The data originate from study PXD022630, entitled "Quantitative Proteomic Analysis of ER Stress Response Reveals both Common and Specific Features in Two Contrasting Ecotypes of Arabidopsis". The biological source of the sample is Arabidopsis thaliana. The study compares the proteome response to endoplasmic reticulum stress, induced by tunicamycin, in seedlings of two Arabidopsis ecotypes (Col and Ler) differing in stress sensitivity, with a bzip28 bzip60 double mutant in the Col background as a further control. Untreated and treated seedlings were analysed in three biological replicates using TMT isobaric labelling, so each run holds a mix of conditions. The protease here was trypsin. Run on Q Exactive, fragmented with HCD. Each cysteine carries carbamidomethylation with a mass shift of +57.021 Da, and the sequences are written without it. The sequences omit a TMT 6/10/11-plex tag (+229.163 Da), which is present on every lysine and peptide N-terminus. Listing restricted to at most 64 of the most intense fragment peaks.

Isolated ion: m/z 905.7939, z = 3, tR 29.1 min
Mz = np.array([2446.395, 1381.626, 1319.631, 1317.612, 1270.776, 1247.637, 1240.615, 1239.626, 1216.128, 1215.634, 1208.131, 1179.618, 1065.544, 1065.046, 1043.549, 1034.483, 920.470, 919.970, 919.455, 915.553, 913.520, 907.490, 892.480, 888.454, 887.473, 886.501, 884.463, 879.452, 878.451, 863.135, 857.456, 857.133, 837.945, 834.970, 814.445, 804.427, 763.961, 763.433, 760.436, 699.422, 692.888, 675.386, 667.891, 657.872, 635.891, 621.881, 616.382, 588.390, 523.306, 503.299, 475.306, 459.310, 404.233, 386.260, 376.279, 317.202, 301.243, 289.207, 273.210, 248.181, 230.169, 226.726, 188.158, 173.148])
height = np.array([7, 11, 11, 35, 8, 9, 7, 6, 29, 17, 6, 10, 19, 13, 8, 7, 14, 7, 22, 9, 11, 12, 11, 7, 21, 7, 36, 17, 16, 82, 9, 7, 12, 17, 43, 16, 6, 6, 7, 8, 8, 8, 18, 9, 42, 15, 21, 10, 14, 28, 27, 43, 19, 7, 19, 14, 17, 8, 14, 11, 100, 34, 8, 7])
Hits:
1. SSVLM(+15.99)DVKPWDDETDM(+15.99)K	very strong
Matched intensity: 55%
Bonds covered: 9 of 16
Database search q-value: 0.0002
Residues the ladder does not order: V7-K8, P9-D15
Peak assignments: 230.169 (whole tag); 289.207 (a1); 317.202 (b1); 376.279 (y1); 404.233 (b2); 459.310 (y2-64); 475.306 (a3); 503.299 (b3); 523.306 (y2); 588.390 (a4); 616.382 (b4); 667.891 (b8(2+)); 675.386 (y4-64); 699.422 (b5-64); 763.433 (b5); 804.427 (y5-64); 814.445 (b6-64); 878.451 (b6); 879.452 (b6 iso1); 884.463 (precursor-64(3+)); 887.473 (y11-64(2+)); 913.520 (b7-64); 919.455 (y11(2+)); 919.970 (y11(2+) iso1); 920.470 (y11(2+) iso2); 1034.483 (y7-64); 1270.776 (b8-64); 1317.612 (y9-64); 1381.626 (y9)